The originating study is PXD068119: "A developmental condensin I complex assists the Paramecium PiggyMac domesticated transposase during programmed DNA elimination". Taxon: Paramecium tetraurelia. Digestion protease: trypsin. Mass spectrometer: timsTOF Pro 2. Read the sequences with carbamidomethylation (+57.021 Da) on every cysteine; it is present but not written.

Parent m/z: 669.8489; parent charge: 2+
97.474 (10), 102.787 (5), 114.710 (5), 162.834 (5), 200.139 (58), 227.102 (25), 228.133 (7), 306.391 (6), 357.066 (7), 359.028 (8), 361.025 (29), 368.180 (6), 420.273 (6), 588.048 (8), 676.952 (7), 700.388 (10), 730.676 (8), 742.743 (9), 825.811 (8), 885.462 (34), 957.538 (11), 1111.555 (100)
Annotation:
| m/z | ion |
|---|---|
| 700.388 | y6 |
| 885.462 | y8 |
| 1111.555 | y10 |
| 228.133 | b2 |
| 200.139 | a2 |
| 227.102 | internal-PE |
Interpretation: NLPEANPDDLIK
Estimated confidence: 90%
Mods: none
Calculated mass: 1337.6827 Da
Precursor error: +0.4 ppm
Share of listed intensity explained: 63%
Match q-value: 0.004
Precursor neutral mass: 1337.683 Da